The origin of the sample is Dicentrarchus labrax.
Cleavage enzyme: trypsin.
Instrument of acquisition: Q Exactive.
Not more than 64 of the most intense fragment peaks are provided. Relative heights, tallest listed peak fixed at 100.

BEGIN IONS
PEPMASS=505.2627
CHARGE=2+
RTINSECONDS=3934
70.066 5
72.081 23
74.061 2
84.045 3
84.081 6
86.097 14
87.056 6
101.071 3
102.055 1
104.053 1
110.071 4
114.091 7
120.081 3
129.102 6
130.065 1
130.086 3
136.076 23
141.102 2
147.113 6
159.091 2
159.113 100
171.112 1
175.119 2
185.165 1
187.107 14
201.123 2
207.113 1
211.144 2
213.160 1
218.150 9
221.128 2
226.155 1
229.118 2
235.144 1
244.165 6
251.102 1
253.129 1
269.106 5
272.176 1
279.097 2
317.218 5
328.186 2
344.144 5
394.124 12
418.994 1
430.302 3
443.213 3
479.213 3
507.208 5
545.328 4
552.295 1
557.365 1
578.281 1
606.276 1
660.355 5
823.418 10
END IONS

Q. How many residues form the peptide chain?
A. The peptide has 9 residues.

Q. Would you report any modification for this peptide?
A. No, none to report.

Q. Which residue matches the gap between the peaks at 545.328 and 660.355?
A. The spacing of 115.027 matches aspartate (D), whose residue mass is 115.027.

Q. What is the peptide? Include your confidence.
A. SVYDDLVAK, probability 99%

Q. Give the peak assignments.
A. 72.081 is immonium V, 84.081 is immonium K-NH3, 86.097 is immonium L/I, 129.102 is y1-H2O, 130.086 is y1-NH3, 136.076 is immonium Y, 147.113 is y1, 159.113 is a2, 171.112 is internal-VA, 185.165 is internal-LV-CO, 187.107 is b2, 201.123 is y2-NH3, 213.160 is internal-LV, 218.150 is y2, 229.118 is internal-DL, 251.102 is internal-YD-CO, 279.097 is internal-YD, 317.218 is y3, 328.186 is internal-DLV, 344.144 is internal-DDL, 394.124 is internal-YDD, 430.302 is y4, 443.213 is internal-DDLV, 507.208 is internal-YDDL, 545.328 is y5, 660.355 is y6, 823.418 is y7